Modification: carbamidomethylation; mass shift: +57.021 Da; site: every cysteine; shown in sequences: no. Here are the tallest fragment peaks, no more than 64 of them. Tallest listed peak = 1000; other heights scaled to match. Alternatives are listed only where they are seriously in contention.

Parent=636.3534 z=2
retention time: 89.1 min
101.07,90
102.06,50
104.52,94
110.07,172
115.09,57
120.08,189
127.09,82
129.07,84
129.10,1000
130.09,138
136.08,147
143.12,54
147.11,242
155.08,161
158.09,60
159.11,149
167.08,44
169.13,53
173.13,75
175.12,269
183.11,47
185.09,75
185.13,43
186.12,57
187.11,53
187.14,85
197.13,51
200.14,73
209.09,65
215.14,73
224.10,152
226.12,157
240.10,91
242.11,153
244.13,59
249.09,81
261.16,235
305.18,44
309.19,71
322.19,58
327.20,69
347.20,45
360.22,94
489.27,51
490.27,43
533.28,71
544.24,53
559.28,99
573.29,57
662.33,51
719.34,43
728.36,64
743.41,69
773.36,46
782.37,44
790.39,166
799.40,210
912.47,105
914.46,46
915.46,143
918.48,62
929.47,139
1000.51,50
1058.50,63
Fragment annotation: 147.11 y1; 261.16 y2; 360.22 y3; 186.12 b2; 544.24 b5; 728.36 b7; 799.40 b8; 912.47 b9; 129.10 y1-H2O; 130.09 y1-NH3; 244.13 y2-NH3; 782.37 b8-NH3; 101.07 imm(Q)
Best candidate: KGQDDLAAIVNK
Match probability: 0.99
Other candidates: n/a
Mods: none | Monoisotopic mass: 1270.6881 Da | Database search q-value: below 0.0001 | Protein: ABC transporter, substrate-binding protein, family 3 (L490_0438, A0ABR4R750) | Residues: 229-240 | Neutral mass: 1270.692 Da | Order not shown by the fragments: K1-G2, Q3-D5, L6-A7

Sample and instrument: The specimen is from Bordetella bronchiseptica. Experimental condition: material: cells; medium: Stainer-Scholte medium. The protease here was trypsin. Acquisition was done on Q Exactive.